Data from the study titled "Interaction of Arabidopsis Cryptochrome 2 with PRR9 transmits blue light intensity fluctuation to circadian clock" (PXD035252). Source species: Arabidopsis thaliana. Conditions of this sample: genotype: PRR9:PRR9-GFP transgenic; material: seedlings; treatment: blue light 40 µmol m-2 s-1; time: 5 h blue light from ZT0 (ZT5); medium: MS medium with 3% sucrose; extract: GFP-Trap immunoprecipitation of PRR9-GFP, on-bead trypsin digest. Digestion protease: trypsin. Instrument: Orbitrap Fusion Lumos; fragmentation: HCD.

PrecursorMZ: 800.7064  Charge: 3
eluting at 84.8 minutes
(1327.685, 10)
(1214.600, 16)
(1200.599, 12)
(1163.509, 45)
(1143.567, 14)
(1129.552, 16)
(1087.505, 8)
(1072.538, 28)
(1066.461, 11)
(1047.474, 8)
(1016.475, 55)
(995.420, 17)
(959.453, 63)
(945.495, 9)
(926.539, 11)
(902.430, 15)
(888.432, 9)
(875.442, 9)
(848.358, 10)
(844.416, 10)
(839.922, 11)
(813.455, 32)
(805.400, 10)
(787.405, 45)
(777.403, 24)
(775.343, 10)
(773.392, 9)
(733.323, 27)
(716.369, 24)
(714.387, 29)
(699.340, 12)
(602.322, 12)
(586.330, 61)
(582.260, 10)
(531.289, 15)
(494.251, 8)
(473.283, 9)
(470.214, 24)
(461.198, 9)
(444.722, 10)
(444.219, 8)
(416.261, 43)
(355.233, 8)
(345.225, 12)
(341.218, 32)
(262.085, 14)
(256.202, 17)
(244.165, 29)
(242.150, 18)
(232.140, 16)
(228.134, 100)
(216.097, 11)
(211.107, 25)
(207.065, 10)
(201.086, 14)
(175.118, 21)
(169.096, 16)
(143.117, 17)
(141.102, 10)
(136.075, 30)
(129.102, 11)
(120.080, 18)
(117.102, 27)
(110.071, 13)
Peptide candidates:
  HFGQPPLPAYEPAFDWENER | 0.90
Error: +0.1 ppm | Bonds covered: 9 of 19 | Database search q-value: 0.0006 | Residues the ladder does not order: H1-Q4, P5-L7, P8-A9, Y10-E11, W16-E19
Ion assignments: {"110.07": "imm H", "120.08": "imm F", "136.08": "imm Y", "175.12": "y1", "470.21": "b4", "582.26": "y9^2", "733.32": "y5", "777.40": "b7", "848.36": "y6", "945.50": "b9", "995.42": "y7", "1066.46": "y8", "1163.51": "y9"}